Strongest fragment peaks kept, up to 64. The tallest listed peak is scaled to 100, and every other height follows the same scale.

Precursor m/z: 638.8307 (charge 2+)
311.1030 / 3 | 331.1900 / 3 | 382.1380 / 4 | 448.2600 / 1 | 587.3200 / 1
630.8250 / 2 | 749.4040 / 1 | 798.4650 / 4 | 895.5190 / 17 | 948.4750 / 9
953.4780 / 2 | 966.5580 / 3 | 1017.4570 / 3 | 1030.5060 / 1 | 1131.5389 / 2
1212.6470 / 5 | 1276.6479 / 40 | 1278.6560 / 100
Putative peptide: M[Oxidation]YAPPKPTDIK
Confidence: 90%
Other possibilities: none in contention
Mods: oxidation on M1
Theoretical neutral mass: 1275.6533 Da
Matched intensity: 37%
Backbone bonds with an ion: 4 of 10
Protein: Flavodoxin-like domain-containing protein (PDIGIT_LOCUS4620, A0A9W4U8N4)
Location: 78-88
Taxon: Periconia digitata
Measured neutral mass: 1275.647 Da
Labelled peaks:
311.1030: b2
382.1380: b3
448.2600: y8^2+
798.4650: y7
895.5190: y8
966.5580: y9
1017.4570: b9
1276.6479: p

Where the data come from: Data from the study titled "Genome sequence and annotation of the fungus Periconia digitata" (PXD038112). Taxon: Periconia digitata. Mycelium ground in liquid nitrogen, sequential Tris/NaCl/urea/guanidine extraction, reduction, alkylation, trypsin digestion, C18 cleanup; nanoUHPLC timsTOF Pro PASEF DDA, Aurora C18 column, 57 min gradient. Sample details: strain: Y3 (CNCM I-4278); material: mycelium. enzyme=trypsin. Which instrument? timsTOF Pro.